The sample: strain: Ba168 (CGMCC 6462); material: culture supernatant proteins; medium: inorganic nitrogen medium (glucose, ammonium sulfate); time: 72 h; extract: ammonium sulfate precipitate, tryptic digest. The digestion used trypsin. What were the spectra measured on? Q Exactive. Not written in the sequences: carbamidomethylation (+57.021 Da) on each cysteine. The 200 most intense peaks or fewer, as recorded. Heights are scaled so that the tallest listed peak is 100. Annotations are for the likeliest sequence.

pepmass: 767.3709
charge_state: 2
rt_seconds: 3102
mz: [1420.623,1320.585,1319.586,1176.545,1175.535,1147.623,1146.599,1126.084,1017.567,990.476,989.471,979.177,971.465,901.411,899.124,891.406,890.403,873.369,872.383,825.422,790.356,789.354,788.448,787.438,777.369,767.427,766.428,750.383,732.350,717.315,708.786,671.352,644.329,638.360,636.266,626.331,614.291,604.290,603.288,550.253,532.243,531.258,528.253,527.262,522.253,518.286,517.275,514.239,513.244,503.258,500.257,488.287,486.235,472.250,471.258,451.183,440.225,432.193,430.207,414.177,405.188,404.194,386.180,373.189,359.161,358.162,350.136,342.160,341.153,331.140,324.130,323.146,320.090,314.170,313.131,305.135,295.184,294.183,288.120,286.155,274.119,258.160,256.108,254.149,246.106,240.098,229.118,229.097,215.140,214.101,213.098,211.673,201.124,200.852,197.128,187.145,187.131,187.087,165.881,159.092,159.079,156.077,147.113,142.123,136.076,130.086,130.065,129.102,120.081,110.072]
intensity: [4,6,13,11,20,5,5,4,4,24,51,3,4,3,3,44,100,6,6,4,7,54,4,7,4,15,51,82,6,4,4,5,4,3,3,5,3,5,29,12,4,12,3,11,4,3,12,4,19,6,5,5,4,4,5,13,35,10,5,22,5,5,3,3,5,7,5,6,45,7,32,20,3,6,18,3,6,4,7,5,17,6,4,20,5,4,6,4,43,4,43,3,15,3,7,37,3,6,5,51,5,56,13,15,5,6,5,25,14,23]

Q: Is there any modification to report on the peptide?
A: No.

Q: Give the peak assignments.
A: y8 = 890.403; y1 = 156.077; y7 = 789.354; imm. W = 159.092; y9 = 989.471; y3 = 341.153; y8 isotope = 891.406; y2 = 213.098; b2 = 215.140; a2 = 187.145; y4 = 440.225; y3-NH3 = 324.130; y5 = 603.288; y9 isotope = 990.476; imm. H = 110.072; b3-H2O = 254.149; y3-H2O = 323.146; y10 = 1175.535; internal GSW-H2O = 313.131; internal SW = 274.119; internal VT = 201.124; internal TGEY = 451.183; y12 = 1319.586; y10 isotope = 1176.545; b5-H2O = 527.262; internal TGE = 288.120; y7 isotope = 790.356; b2-H2O = 197.128; internal GSW = 331.140; y8-H2O = 872.383; y3 isotope = 342.160; y12 isotope = 1320.585; y8-NH3 = 873.369; internal WV-CO = 258.160; y5 isotope = 604.290; imm. Y = 136.076; internal TGS = 246.106; b6-H2O = 626.331; internal GEY = 350.136; internal GSWV = 430.207; internal WV = 286.155; internal SW-H2O = 256.108; y13 = 1420.623; y2 isotope = 214.101; y9-H2O = 971.465; b6 = 644.329; y9-H2O++ = 486.235; y7-H2O++ = 386.180; internal SWV = 373.189

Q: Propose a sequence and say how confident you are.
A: ITGSWVTGEYVQGH
Probability correct: 99%

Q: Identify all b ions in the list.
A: b2 and b6.